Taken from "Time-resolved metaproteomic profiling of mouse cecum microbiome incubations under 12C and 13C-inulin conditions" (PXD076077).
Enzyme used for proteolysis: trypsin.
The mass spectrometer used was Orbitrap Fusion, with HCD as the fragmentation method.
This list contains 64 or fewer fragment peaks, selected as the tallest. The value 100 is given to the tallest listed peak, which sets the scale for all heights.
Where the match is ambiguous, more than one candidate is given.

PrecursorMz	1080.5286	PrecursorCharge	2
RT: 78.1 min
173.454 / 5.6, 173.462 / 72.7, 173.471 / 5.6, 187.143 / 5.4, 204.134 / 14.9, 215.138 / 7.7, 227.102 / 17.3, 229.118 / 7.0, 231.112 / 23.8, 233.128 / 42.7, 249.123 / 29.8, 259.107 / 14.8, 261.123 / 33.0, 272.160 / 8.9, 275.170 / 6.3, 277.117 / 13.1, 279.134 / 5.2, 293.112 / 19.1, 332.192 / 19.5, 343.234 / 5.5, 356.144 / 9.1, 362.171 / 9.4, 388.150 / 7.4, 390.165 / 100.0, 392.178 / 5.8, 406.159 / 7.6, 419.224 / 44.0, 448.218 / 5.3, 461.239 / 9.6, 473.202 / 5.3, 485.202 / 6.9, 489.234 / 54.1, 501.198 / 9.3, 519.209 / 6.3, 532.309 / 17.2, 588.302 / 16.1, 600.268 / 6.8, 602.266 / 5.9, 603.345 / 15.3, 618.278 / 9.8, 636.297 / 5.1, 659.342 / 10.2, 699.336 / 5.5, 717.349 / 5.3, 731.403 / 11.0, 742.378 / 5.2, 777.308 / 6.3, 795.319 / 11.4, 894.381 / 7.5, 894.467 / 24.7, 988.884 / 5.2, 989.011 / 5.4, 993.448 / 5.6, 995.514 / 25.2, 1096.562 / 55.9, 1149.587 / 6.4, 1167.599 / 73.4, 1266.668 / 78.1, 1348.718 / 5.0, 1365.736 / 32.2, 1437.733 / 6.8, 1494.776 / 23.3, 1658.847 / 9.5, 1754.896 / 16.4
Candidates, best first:
#1 EFEPYEVVATTYQAISGAGK - 0.99
Chemical formula: C98H146N22O33
Explained intensity: 78%
Bond coverage: 16 of 19
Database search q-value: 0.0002
Order taken from the database: E1-F2, P4-Y5, G19-K20
Fragment assignments: y2 204.134, y3 275.170, y4 332.192, y5 419.224, y6 532.309, y7 603.345, y8 731.403, y9 894.467, y10 995.514, y11 1096.562, y12 1167.599, y13 1266.668, y14 1365.736, y15 1494.776, y17 1754.896, b2 277.117, b3 406.159, b6 795.319, b7 894.381, b8 993.448, y12-H2O 1149.587, y14-NH3 1348.718, b2-H2O 259.107, b3-H2O 388.150, b4-H2O 485.202, b6-H2O 777.308, a2 249.123, int. EP 227.102, int. EV 229.118, int. PY-CO 233.128, int. PY 261.123, int. VAT 272.160, int. YE 293.112, int. EPY 390.165, int. YEV 392.178, int. PYEV 489.234, int. EPYE 519.209, int. PYEVV 588.302, int. PYEVVA 659.342